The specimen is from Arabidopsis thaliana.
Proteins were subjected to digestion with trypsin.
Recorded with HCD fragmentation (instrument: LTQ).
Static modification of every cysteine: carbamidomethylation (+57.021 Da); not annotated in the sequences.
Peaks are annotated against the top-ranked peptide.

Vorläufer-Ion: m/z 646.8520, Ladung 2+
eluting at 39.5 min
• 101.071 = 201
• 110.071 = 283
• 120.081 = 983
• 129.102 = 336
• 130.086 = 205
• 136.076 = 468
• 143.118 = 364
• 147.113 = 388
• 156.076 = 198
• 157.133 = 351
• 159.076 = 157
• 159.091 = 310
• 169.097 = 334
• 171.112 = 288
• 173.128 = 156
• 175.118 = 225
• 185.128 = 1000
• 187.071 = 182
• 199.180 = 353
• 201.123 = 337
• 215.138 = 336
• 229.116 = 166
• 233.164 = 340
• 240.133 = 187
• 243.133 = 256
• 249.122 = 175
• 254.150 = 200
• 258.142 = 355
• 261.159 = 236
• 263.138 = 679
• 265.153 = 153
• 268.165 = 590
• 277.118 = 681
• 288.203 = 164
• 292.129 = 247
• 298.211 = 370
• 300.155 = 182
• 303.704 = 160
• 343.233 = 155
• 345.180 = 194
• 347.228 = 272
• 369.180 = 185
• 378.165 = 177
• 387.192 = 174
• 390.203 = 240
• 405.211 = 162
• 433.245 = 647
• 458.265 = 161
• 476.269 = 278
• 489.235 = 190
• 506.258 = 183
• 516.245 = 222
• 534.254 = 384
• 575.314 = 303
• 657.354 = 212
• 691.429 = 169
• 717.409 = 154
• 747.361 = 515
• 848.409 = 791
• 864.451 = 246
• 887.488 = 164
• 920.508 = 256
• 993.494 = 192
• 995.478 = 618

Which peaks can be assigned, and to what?
Imm-F = 120.08; a2 = 157.13; y1 = 175.12; b2 = 185.13; y2 = 288.20; b3 = 298.21; internal GEI = 300.16; internal ALFT = 433.25; y9-H2O^2+ = 489.24; y5 = 575.31; y7 = 747.36; y8 = 848.41; y9 = 995.48

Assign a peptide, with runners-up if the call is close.
LALFTGDTGEIR
Assignment confidence: 0.90

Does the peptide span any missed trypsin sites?
No missed cleavages.

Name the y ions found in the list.
y1, y2, y5, y7, y8 and y9.

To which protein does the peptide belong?
RuvB-like helicase (AT9943_LOCUS13184, A0A7G2EPU3), residues 390 to 401; it is shared, with other genes numbering 6.